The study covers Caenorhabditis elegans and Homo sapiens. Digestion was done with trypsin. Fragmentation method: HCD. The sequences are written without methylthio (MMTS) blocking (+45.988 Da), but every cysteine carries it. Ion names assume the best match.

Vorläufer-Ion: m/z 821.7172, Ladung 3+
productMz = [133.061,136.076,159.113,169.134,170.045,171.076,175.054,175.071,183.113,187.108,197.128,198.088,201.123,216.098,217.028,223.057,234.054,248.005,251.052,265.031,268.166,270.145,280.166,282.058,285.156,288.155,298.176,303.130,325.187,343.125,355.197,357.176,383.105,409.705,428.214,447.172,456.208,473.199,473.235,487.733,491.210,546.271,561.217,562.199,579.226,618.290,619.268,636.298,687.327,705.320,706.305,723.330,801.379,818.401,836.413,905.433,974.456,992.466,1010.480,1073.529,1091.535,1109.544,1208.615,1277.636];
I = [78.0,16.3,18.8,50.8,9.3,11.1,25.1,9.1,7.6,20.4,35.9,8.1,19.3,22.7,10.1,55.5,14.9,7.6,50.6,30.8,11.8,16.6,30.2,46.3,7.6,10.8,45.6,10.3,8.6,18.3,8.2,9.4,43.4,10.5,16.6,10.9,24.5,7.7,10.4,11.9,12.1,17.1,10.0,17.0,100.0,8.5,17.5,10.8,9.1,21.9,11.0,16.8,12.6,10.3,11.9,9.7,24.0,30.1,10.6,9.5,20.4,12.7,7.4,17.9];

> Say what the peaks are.
- 133.061: y_1 +N
- 282.058: y_2 +C
- 383.105: y_3 +T
- 579.226: y_5 +PV
- 216.098: b_2 +QS
- 303.130: b_3 +S
- 473.235: b_5 +GL
- 636.298: b_6 +Y
- 723.330: b_7 +S
- 836.413: b_8 +L
- 1010.480: b_10 +SS
- 1109.544: b_11 +V
- 1208.615: b_12 +V
- 265.031: y_2-NH3
- 561.217: y_5-H2O
- 562.199: y_5-NH3
- 198.088: b_2-H2O
- 343.125: b_4-NH3
- 456.208: b_5-NH3
- 618.290: b_6-H2O
- 619.268: b_6-NH3
- 705.320: b_7-H2O
- 706.305: b_7-NH3
- 818.401: b_8-H2O
- 905.433: b_9-H2O
- 992.466: b_10-H2O
- 1091.535: b_11-H2O
- 1277.636: b_13-H2O
- 159.113: internal-SV-CO
- 169.134: internal-PV-CO
- 175.071: internal-SS
- 183.113: internal-SL-H2O
- 187.108: internal-SV
- 197.128: internal-PV
- 201.123: internal-SL
- 223.057: internal-TC-CO
- 251.052: internal-TC
- 270.145: internal-SLS-H2O
- 280.166: internal-PVT-H2O
- 288.155: internal-SLS
- 298.176: internal-PVT
- 325.187: internal-QPV
- 447.172: internal-PVTC
- 136.076: immonium Y

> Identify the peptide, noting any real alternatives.
- QSSGLYSLSSVVSVTSSSQPVTCN: high

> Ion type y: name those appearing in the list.
y1, y2, y3 and y5.